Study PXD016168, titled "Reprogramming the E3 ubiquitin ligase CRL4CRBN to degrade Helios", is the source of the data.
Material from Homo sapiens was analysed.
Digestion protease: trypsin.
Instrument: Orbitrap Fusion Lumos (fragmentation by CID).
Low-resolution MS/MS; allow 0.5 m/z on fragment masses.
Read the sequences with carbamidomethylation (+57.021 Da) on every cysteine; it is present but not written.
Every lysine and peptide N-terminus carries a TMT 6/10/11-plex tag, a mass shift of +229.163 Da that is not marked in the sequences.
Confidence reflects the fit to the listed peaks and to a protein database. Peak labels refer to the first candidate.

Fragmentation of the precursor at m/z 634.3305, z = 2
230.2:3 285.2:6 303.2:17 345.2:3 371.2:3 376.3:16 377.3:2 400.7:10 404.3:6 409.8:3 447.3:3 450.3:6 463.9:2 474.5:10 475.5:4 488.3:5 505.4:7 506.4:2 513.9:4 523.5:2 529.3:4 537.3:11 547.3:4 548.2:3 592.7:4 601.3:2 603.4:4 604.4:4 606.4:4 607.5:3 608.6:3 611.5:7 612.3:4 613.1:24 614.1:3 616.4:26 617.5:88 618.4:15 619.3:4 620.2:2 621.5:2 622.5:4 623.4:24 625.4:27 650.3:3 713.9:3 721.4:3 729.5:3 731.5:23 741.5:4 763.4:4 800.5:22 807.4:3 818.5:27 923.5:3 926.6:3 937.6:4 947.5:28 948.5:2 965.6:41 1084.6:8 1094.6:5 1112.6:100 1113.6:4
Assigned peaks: 303.2 -> y2 +FH; 450.3 -> y3 +F; 537.3 -> y4 +S; 650.3 -> y5 +L; 721.4 -> y6 +A; 923.5 -> y8 +TT; 345.2 -> b1 +D; 547.3 -> b3 +TT; 618.4 -> b4 +A; 731.5 -> b5 +L; 818.5 -> b6 +S; 965.6 -> b7 +F; 1112.6 -> b8 +F; 285.2 -> y2-H2O; 529.3 -> b3-H2O; 800.5 -> b6-H2O; 947.5 -> b7-H2O; 1094.6 -> b8-H2O; 937.6 -> a7; 1084.6 -> a8; 625.4 -> precursor-H2O^2; 619.3 -> b4+i; 948.5 -> b7-H2O+i; 1113.6 -> b8+i
Call: DTTALSFFH
Assignment confidence: 99%
Not ruled out: none in contention
Modifications: only the fixed ones | Precursor mass error: +1.3 ppm | Cleavages seen: 7 of 8 | Measured neutral mass: 1266.646 Da | Peptide ends: one end was not made by the enzyme | Order not fixed by the main ion series: none